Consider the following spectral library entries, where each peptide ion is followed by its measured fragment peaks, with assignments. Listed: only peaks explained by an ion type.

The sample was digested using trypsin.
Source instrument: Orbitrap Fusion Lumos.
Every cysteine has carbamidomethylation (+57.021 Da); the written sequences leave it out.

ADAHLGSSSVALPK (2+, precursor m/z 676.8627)
m/z 110.0712 (21) = immonium H
m/z 129.1020 (15) = y1-18
m/z 130.0857 (3) = y1-17
m/z 147.1128 (15) = y1
m/z 181.1079 (4) = internal-AH-28
m/z 209.1037 (10) = internal-AH
m/z 223.1551 (4) = internal-HL-28
m/z 226.1545 (18) = y2-18
m/z 244.1650 (100) = y2
m/z 251.1494 (3) = internal-HL
m/z 322.1882 (5) = internal-AHL
m/z 357.2482 (9) = y3
m/z 367.1718 (29) = a4
m/z 395.1660 (42) = b4
m/z 428.2874 (6) = y4
m/z 480.2547 (15) = a5
m/z 508.2498 (24) = b5
m/z 565.2704 (6) = b6
m/z 583.8252 (6) = y12^2+
m/z 652.3079 (4) = b7
m/z 808.3599 (12) = b9-18
m/z 826.3643 (10) = b9
m/z 845.4705 (38) = y9
m/z 897.4414 (3) = a10
m/z 907.4217 (18) = b10-18
m/z 925.4372 (16) = b10
m/z 958.5591 (26) = y10
m/z 978.4646 (6) = b11-18
m/z 996.4724 (51) = b11
m/z 1091.5504 (3) = b12-18
m/z 1095.6117 (18) = y11
m/z 1109.5542 (22) = b12
Posterior probability: 0.99

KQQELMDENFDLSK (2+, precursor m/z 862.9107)
m/z 102.0546 (10) = immonium E
m/z 120.0804 (11) = immonium F
m/z 129.1021 (100) = y1-18
m/z 130.0857 (12) = y1-17
m/z 147.1126 (18) = y1
m/z 216.1342 (11) = y2-18
m/z 234.1445 (44) = y2
m/z 239.1503 (19) = b2-18
m/z 240.1328 (20) = b2-17
m/z 257.1602 (19) = b2
m/z 347.2268 (21) = y3
m/z 385.2189 (11) = b3
m/z 462.2590 (17) = y4
m/z 609.3288 (12) = y5
m/z 627.3461 (13) = b5
m/z 723.3642 (12) = y6
m/z 758.3797 (8) = b6
m/z 852.4199 (17) = y7
m/z 854.4089 (12) = prec-17^2+
m/z 873.4152 (13) = b7
m/z 967.4349 (26) = y8
m/z 1098.4838 (22) = y9
m/z 1099.4729 (10) = b9-17
m/z 1116.4956 (13) = b9
m/z 1211.5615 (18) = y10
m/z 1340.6031 (9) = y11
m/z 1378.5992 (9) = b11
m/z 1451.6434 (14) = y12-17
m/z 1578.7096 (11) = b13
Posterior probability: 0.99

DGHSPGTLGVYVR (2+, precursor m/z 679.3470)
m/z 110.0712 (22) = immonium H
m/z 136.0753 (2) = immonium Y
m/z 175.1186 (7) = y1
m/z 195.0874 (2) = internal-GH
m/z 197.1034 (1) = internal-HS-28
m/z 225.0982 (11) = internal-HS
m/z 282.1184 (4) = a3
m/z 292.1030 (9) = b3-18
m/z 310.1140 (33) = b3
m/z 369.1504 (9) = a4
m/z 379.1322 (3) = b4-18
m/z 397.1458 (22) = b4
m/z 420.2242 (2) = y3-17
m/z 437.2488 (3) = y3
m/z 593.3350 (5) = y5
m/z 807.4681 (2) = y7
m/z 864.4879 (8) = y8
m/z 961.5439 (100) = y9
m/z 1030.5673 (3) = y10-18
m/z 1048.5762 (43) = y10
m/z 1167.6248 (10) = y11-18
m/z 1357.6808 (18) = prec
Posterior probability: 0.99

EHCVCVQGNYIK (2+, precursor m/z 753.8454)
m/z 110.0712 (17) = immonium H
m/z 129.1022 (12) = y1-18
m/z 130.0861 (13) = y1-17
m/z 136.0755 (28) = immonium Y
m/z 147.1126 (25) = y1
m/z 232.1113 (12) = internal-CV-28
m/z 239.1133 (12) = a2
m/z 249.0976 (78) = b2-18
m/z 260.1063 (12) = internal-CV
m/z 260.1966 (19) = y2
m/z 267.1082 (100) = b2
m/z 298.0955 (7) = internal-HC
m/z 300.1300 (6) = internal-QGN
m/z 335.1318 (19) = internal-GNY
m/z 388.1662 (6) = internal-CVQ
m/z 409.1283 (39) = b3-18
m/z 420.1365 (14) = internal-CVC
m/z 423.2597 (10) = y3
m/z 427.1383 (51) = b3
m/z 508.1961 (20) = b4-18
m/z 519.2011 (6) = internal-CVCV
m/z 526.2086 (11) = b4
m/z 537.3018 (7) = y4
m/z 594.3237 (31) = y5
m/z 668.2266 (15) = b5-18
m/z 686.2394 (16) = b5
m/z 744.8317 (6) = prec-18^2+
m/z 767.2952 (9) = b6-18
m/z 785.3066 (14) = b6
m/z 895.3530 (9) = b7-18
m/z 913.3665 (7) = b7
m/z 981.4841 (57) = y8
m/z 1066.4089 (14) = b9-18
m/z 1080.5490 (43) = y9
m/z 1084.4294 (16) = b9
m/z 1223.5527 (8) = y10-17
m/z 1229.4800 (14) = b10-18
m/z 1247.4906 (5) = b10
m/z 1377.6382 (19) = y11
m/z 1506.6858 (9) = prec
Posterior probability: 0.99